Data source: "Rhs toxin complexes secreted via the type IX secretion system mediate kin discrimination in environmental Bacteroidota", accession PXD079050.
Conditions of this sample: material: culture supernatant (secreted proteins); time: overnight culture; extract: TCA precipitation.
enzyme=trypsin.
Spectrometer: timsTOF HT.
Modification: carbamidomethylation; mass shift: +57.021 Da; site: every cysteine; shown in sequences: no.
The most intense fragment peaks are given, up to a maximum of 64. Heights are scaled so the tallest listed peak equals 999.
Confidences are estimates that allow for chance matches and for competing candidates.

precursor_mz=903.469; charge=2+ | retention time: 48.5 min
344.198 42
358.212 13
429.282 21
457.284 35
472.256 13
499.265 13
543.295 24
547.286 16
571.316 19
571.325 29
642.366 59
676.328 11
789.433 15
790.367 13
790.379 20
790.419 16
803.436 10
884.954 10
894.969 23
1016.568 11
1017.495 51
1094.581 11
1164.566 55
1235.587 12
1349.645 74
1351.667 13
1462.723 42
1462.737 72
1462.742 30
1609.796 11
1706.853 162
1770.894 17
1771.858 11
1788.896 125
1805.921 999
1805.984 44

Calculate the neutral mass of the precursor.
Multiplying (m/z − 1.00728) by 2 gives a neutral mass of 1804.923 Da.

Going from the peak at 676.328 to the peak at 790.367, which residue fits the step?
Peak-to-peak difference 114.039; matches asparagine (N), residue mass 114.043.

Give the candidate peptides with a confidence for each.
VPFINAFLNNEDEKR
Conf.: 99%
Other possibilities: none close

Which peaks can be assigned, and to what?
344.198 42 b3
358.212 13 int. PFI
429.282 21 unassigned
457.284 35 b4
472.256 13 int. PFIN
499.265 13 unassigned
543.295 24 int. PFINA
547.286 16 y4
571.316 19 unassigned
571.325 29 b5
642.366 59 b6
676.328 11 y5
789.433 15 b7
790.367 13 y6
790.379 20 unassigned
790.419 16 unassigned
803.436 10 unassigned
884.954 10 unassigned
894.969 23 unassigned
1016.568 11 b9
1017.495 51 y8
1094.581 11 unassigned
1164.566 55 y9
1235.587 12 y10
1349.645 74 y11
1351.667 13 unassigned
1462.723 42 y12
1462.737 72 unassigned
1462.742 30 unassigned
1609.796 11 y13
1706.853 162 y14
1770.894 17 unassigned
1771.858 11 unassigned
1788.896 125 unassigned
1805.921 999 p
1805.984 44 unassigned

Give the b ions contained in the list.
b3, b4, b5, b6, b7 and b9.

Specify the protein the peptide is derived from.
DUF3575 domain-containing protein (D1632_17040, A0A3M7L974), residues 71 to 85.

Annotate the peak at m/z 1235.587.
m/z 1235.587 is y10: the last 10 residues (AFLNNEDEKR), charge 1+.